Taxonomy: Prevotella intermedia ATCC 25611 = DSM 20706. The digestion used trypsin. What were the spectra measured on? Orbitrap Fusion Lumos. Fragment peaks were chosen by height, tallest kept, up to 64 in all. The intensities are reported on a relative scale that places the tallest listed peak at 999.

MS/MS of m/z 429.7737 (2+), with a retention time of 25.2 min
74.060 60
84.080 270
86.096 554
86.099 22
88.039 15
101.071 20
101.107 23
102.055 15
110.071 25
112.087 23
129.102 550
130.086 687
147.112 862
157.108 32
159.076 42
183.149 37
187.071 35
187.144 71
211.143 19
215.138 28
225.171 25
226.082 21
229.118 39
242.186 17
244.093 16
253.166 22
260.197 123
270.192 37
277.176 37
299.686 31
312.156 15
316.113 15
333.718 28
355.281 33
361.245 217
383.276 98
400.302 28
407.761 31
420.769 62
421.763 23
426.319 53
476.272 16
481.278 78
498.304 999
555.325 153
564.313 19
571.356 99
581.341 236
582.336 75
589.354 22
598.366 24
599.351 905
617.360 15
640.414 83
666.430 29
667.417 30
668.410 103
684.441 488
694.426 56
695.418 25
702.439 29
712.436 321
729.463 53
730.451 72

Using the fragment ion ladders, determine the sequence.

The precursor ion (m/z 429.7737, charge 2+) has a neutral mass of 857.533 Da.

Starting from water plus a proton (19.018), the y series reads from the C-terminus:
y1 147.112: +128.094 = K
y2 260.197: +113.085 = L/I
y3 361.245: +101.048 = T
y4 476.272: +115.027 = possibly D
y5 589.354: +113.082 = L/I
y6 702.439: +113.085 = L/I
Gap from the last y ion to MH+: 156.10 = R

The b ladder begins at 1.007 (a proton) and is read from the N-terminus:
b2 270.192: +269.185 = a gap consistent with L/I + R
b3 383.276: +113.084 = L/I
b4 498.304: +115.028 = possibly D
b5 599.351: +101.047 = T
b6 712.436: +113.085 = L/I
The whole peptide (MH+ - H2O) lies 128.09 above the last b ion, matching K

These steps get as far as RLL[gap 115.028]TLK, leaving the gaps open. I and L are not distinguished.

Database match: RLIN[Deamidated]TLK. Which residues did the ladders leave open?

N[Deamidated] weighs 115.027, for the gap of 115.028.
Its calculated mass is 857.533 Da, and the precursor gives 857.533.

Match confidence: confident, 98%
Explained peaks: 74.060: T immonium, 84.080: K-NH3 immonium, 86.096: L/I immonium, 101.107: K immonium, 112.087: R-NH3 immonium, 129.102: y1-H2O, 130.086: y1-NH3, 147.112: y1, 187.144: TL-CO internal, 215.138: TL internal, 229.118: IN[Deamidated] internal, 242.186: y2-H2O, 253.166: b2-NH3, 260.197: y2, 270.192: b2, 355.281: a3, 361.245: y3, 383.276: b3, 420.769: p-H2O++, 476.272: y4, 481.278: b4-NH3, 498.304: b4, 571.356: a5, 581.341: b5-H2O, 589.354: y5, 599.351: b5, 684.441: a6, 694.426: b6-H2O, 702.439: y6, 712.436: b6